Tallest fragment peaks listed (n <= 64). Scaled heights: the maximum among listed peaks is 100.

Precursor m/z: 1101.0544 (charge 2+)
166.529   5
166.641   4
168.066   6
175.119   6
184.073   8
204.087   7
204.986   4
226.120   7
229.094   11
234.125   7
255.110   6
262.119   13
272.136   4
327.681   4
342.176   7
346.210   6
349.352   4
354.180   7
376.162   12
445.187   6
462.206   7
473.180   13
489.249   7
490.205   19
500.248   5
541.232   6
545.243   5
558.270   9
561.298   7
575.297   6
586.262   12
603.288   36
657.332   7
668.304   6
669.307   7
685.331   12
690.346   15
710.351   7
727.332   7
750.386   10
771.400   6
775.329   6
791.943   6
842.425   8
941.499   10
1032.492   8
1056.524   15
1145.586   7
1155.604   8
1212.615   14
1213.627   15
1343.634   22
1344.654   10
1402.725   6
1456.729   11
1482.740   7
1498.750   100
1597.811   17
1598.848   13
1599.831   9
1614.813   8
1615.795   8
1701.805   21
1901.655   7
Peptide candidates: {"NGTQVSGTIMGVDVAMNTHLR": 0.90}
Mods: none
Formula: C90H153N29O31S2
Mass error: +9.7 ppm
Backbone bonds with an ion: 10 of 20
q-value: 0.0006
Measured neutral mass: 2200.094 Da
Residues the ladder does not order: N1-V5, G7-T8, I9-M10, M16-L20
Interpreted peaks: 175.119 is y1, 255.110 is b3-H2O, 500.248 is b5, 727.332 is b8-H2O, 771.400 is y6, 842.425 is y7, 941.499 is y8, 1056.524 is y9, 1155.604 is y10, 1212.615 is y11, 1213.627 is y11 M+1, 1456.729 is y13, 1614.813 is y15

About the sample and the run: Cleavage enzyme: trypsin. Fragmentation type: HCD.